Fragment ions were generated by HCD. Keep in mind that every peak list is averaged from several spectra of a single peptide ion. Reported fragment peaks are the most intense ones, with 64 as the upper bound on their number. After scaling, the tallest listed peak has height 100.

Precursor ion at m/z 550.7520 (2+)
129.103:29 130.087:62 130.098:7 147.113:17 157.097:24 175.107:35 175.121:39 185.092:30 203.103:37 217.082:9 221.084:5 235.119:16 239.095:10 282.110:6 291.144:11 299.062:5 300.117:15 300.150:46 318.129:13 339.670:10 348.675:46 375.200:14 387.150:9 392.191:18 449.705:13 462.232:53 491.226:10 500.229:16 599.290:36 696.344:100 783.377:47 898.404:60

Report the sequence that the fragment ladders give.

Given a precursor m/z of 550.7520 and a charge of 2+, the neutral mass equals 1099.489 Da.

We read the y series from the C-terminus, starting from water plus a proton (19.018):
y1 175.121: +156.103 = R
y3 375.200: +200.079 = a gap that may be A + E, or C + P (this step gives no order)
y4 462.232: +87.032 = S
y5 599.290: +137.058 = H
y6 696.344: +97.054 = P
y7 783.377: +87.033 = S
y8 898.404: +115.027 = D
Taking the last y ion from MH+ leaves 202.09 = a gap that may be A + M, or C + V, or T + T (this step gives no order)

b-ion series, N-terminus onward, starting at 1.007 (a proton):
b2 203.103: +202.096 = a gap that may be A + M, or C + V, or T + T (this step gives no order)
b3 318.129: +115.026 = D

What the steps support is {202.096}DSPHS{200.079}R; they leave the rest open.

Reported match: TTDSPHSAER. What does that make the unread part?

202.096 = TT (calculated 202.095)
200.079 = AE (calculated 200.080)
Its calculated mass is 1099.489 Da, and the precursor gives 1099.489.

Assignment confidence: confident
Identified fragments:
- y_1, 175.12
- y_3, 375.20
- y_4, 462.23
- y_5, 599.29
- y_5++, 300.15
- y_6, 696.34
- y_6++, 348.68
- y_7, 783.38
- y_7++, 392.19
- y_8, 898.40
- y_8++, 449.71
- y_9++, 500.23
- b_2, 203.10
- b_3, 318.13
- y_5-H2O++, 291.14
- y_6-H2O++, 339.67
- y_9-H2O++, 491.23
- b_2-H2O, 185.09
- b_3-H2O, 300.12
- b_4-H2O, 387.15
- a_2, 175.11
- int. TD, 217.08
- int. PH, 235.12